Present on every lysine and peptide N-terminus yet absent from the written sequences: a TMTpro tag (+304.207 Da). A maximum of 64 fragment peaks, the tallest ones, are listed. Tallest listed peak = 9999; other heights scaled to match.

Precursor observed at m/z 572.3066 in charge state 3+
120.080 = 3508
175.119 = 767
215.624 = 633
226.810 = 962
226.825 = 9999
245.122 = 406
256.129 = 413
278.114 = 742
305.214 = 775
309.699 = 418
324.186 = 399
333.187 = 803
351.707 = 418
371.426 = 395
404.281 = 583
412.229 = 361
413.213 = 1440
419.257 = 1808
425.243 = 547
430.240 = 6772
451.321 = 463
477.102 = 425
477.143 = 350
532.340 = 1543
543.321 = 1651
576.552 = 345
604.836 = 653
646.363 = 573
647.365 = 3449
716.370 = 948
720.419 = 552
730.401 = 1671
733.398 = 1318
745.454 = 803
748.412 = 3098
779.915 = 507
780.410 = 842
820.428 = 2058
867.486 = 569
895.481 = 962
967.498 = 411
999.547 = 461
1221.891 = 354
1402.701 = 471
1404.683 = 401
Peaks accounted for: 120.080: F immonium | 175.119: y_1 | 215.624: y_4^2 | 245.122: y_2-NH3 | 256.129: internal PAS | 278.114: internal SW[Trp->Kynurenin] | 305.214: tag ion | 333.187: y_3 | 412.229: y_4-H2O | 413.213: y_4-NH3 | 419.257: b_1 | 430.240: y_4 | 532.340: b_2 | 543.321: y_5 | 647.365: b_3 | 716.370: y_6-NH3 | 720.419: a_4 | 730.401: b_4-H2O | 733.398: y_6 | 748.412: b_4 | 820.428: y_7 | 867.486: a_5 | 895.481: b_5 | 967.498: y_8
Ranked matches:
- NLDTFSW[Trp->Kynurenin]LPASR (confidence 0.90)
Bonds covered: 10 of 11
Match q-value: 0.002
Precursor neutral mass: 1713.898 Da

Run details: Digest: trypsin. Mass spectrometer used: Orbitrap Fusion Lumos.